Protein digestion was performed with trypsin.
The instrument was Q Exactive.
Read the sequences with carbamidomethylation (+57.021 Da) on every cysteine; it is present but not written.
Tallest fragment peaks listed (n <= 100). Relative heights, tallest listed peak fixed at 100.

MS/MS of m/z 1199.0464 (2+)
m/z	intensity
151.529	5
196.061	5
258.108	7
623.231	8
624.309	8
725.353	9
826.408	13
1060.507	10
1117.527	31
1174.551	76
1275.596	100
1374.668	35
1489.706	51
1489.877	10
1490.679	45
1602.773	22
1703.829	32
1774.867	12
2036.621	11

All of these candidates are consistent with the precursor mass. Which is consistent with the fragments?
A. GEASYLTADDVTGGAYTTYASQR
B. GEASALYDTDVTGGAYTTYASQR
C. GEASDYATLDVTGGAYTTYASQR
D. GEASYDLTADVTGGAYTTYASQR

(C)
Matched b and y ions stand at 10 for A, 10 for B, 14 for C and 12 for D.

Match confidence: very high, 99%
Fragment ions: [(624.309, "y5"), (725.353, "y6"), (826.408, "y7"), (1060.507, "y9"), (1117.527, "y10"), (1174.551, "y11"), (1275.596, "y12"), (1374.668, "y13"), (1489.706, "y14"), (1602.773, "y15"), (1703.829, "y16"), (1774.867, "y17"), (258.108, "b3"), (623.231, "b6")]